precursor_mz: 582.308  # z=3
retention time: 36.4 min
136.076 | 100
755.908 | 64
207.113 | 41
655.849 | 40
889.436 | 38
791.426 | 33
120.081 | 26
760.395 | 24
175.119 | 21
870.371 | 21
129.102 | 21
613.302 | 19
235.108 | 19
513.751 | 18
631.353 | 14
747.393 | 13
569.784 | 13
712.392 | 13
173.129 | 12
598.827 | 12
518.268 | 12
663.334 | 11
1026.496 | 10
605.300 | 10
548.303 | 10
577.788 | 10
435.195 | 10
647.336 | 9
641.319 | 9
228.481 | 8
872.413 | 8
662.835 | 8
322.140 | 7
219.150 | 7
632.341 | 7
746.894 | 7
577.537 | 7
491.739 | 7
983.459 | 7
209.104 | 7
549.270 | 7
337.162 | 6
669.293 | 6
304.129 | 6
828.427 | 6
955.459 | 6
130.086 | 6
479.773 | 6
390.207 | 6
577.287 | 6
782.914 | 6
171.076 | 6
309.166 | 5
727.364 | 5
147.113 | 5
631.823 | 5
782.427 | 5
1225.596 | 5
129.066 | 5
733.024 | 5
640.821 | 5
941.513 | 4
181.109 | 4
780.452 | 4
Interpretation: YASINTHLGIEQSRR (very high)
Calculated mass: 1743.9016 Da; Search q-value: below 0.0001; Observed mass: 1743.902 Da
Assigned peaks:
136.076 | 100 [immonium Y]
755.908 | 64 [y13++]
207.113 | 41 [a2]
655.849 | 40 [y11++]
889.436 | 38 [?]
791.426 | 33 [y14++]
120.081 | 26 [?]
760.395 | 24 [?]
175.119 | 21 [y1]
870.371 | 21 [?]
129.102 | 21 [?]
613.302 | 19 [?]
235.108 | 19 [b2]
513.751 | 18 [?]
631.353 | 14 [?]
747.393 | 13 [y13-NH3++]
569.784 | 13 [?]
712.392 | 13 [y12++]
173.129 | 12 [?]
598.827 | 12 [y10++]
518.268 | 12 [?]
663.334 | 11 [?]
1026.496 | 10 [?]
605.300 | 10 [?]
548.303 | 10 [y9++]
577.788 | 10 [?]
435.195 | 10 [?]
647.336 | 9 [y11-NH3++]
641.319 | 9 [?]
228.481 | 8 [?]
872.413 | 8 [?]
662.835 | 8 [?]
322.140 | 7 [b3]
219.150 | 7 [?]
632.341 | 7 [?]
746.894 | 7 [?]
577.537 | 7 [?]
491.739 | 7 [?]
983.459 | 7 [?]
209.104 | 7 [?]
549.270 | 7 [b5]
337.162 | 6 [?]
669.293 | 6 [?]
304.129 | 6 [b3-H2O]
828.427 | 6 [y7-NH3]
955.459 | 6 [?]
130.086 | 6 [?]
479.773 | 6 [y8++]
390.207 | 6 [?]
577.287 | 6 [?]
782.914 | 6 [y14-NH3++]
171.076 | 6 [?]
309.166 | 5 [?]
727.364 | 5 [?]
147.113 | 5 [?]
631.823 | 5 [?]
782.427 | 5 [y14-H2O++]
1225.596 | 5 [?]
129.066 | 5 [?]
733.024 | 5 [?]
640.821 | 5 [?]
941.513 | 4 [y8-NH3]
181.109 | 4 [?]
780.452 | 4 [?]
Another precursor seems to contribute: QSAERNSNLVGAAHEELQQSR (4+, m/z 581.79): y3 390.207, y4 518.268, y5 631.353, y6 760.395, y7 889.436, y8 1026.496, y11 1225.596

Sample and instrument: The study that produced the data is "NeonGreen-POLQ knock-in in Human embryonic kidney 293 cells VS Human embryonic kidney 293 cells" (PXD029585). The sample is from Homo sapiens. Conditions of this sample: strain: HEK-293T; material: nuclear extract; extract: mNeonGreen-Trap immunoprecipitation. Peptides were generated by digestion with trypsin. Acquired on Orbitrap Exploris 480 with HCD.